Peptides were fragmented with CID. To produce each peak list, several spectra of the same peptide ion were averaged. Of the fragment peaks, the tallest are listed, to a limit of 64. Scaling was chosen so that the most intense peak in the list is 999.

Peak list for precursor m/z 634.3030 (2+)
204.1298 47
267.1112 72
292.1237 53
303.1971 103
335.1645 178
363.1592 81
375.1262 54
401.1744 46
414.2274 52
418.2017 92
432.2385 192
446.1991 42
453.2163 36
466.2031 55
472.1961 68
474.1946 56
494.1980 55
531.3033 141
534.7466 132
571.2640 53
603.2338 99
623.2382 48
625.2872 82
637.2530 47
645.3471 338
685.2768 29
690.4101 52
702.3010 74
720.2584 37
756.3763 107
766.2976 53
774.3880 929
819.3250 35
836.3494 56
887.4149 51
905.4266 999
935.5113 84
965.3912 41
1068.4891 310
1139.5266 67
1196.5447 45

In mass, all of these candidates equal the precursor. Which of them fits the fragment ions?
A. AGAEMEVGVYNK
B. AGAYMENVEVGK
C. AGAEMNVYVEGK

Final answer: B, AGAYMENVEVGK. Matched ions (b and y): 4 for A, 17 for B and 7 for C.

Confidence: confident
Explained peaks:
mz,ion
204.1298,y(2)
303.1971,y(3)
432.2385,y(4)
531.3033,y(5)
645.3471,y(6)
774.3880,y(7)
905.4266,y(8)
453.2163,y(8)^2+
1068.4891,y(9)
534.7466,y(9)^2+
1139.5266,y(10)
1196.5447,y(11)
363.1592,b(4)
494.1980,b(5)
623.2382,b(6)
836.3494,b(8)
965.3912,b(9)
414.2274,y(4)-H2O
756.3763,y(7)-H2O
887.4149,y(8)-H2O
720.2584,b(7)-NH3
819.3250,b(8)-NH3
335.1645,a(4)
466.2031,a(5)
625.2872,prec-H2O^2+
292.1237,internal GAY
375.1262,internal MEN
472.1961,internal ENVE
474.1946,internal MENV